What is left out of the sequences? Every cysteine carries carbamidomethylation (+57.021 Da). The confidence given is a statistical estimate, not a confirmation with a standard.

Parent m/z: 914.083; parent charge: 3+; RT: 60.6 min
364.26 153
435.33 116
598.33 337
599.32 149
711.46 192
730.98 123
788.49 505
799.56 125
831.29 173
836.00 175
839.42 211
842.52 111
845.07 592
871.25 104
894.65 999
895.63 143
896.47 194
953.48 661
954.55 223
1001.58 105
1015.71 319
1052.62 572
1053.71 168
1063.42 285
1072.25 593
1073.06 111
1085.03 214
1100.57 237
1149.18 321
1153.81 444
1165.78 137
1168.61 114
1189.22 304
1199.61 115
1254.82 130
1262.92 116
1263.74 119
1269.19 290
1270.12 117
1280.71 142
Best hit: DKYHNDDIVCAEDIVNQIYACGK (99%)
Chemical formula: C116H178N32O41S2; Monoisotopic mass: 2739.2269 Da; Measured neutral mass: 2739.227 Da; Residues whose order the peaks leave open: D1-I8, C10-E12, G22-K23
Assigned peaks: 364.26 = y3, 435.33 = y4, 598.33 = y5, 711.46 = y6, 839.42 = y7, 953.48 = y8, 1052.62 = y9, 1165.78 = y10, 1280.71 = y11, 1001.58 = b8, 1100.57 = b9, 730.98 = b12^2, 788.49 = b13^2, 845.07 = b14^2, 894.65 = b15^2, 1015.71 = b17^2, 1072.25 = b18^2, 1153.81 = b19^2, 1189.22 = b20^2, 1269.19 = b21^2, 836.00 = b14-18^2, 599.32 = y5 13C, 954.55 = y8 13C, 1053.71 = y9 13C

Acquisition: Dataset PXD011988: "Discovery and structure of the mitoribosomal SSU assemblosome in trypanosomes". Taxon: Trypanosoma brucei brucei TREU927. Experimental condition: strain: TREU927; material: affinity-purified mitoribosomal small subunit assembly intermediate. The digestion used trypsin. The peptides were measured on LTQ Orbitrap Elite. MS2 resolution: low (0.5 m/z tolerance).